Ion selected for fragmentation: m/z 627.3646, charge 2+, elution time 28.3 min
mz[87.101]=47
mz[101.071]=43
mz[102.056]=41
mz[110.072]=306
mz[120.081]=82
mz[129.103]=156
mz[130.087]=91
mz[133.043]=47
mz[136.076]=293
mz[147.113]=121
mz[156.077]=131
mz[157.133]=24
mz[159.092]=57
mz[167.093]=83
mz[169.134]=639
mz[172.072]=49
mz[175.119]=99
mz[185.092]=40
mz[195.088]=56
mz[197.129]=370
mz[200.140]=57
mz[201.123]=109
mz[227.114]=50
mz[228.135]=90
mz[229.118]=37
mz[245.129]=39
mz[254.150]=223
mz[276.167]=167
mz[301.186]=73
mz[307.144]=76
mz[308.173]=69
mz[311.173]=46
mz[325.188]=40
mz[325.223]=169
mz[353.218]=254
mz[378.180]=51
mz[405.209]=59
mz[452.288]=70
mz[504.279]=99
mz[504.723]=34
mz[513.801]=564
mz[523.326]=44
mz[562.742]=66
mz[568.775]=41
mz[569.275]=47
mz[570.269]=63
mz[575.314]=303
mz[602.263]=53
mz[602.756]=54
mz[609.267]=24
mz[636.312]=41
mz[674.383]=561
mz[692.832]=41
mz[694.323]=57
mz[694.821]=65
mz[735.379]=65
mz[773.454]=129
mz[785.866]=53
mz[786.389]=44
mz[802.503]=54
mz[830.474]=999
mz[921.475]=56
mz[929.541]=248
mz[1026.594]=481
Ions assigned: 175.119 is y1 +R; 276.167 is y2 +T; 405.209 is y3 +E; 504.279 is y4 +V; 575.314 is y5 +A; 674.383 is y6 +V; 773.454 is y7 +V; 830.474 is y8 +G; 929.541 is y9 +V; 1026.594 is y10 +P; 513.801 is y10^2; 228.135 is b3 +GGI; 325.188 is b4 +P; 200.140 is a3; 169.134 is internal PV-28; 197.129 is internal PV; 201.123 is internal VE-28; 229.118 is internal VE; 254.150 is internal PVG; 353.218 is internal PVGV; 452.288 is internal PVGVV; 523.326 is internal PVGVVA; 102.056 is E immonium
Proposed peptide: GGIPVGVVAVETR
Conf.: secure
Close rivals: n/a
Modifications: none
Elemental formula: C55H96N16O17
Precursor mass error: +0.6 ppm
Explained intensity: 65%
Bonds covered: 10 of 12
Observed mass: 1252.715 Da
Order not shown by the fragments: G1-I3

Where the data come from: Sample: Homo sapiens. The sample: run type: fraction series; strain: Hep3B; material: cells; health: hepatocellular carcinoma; method: Q Exactive, data-dependent LC-MS/MS; fraction: fraction 5. Fragmentation = HCD.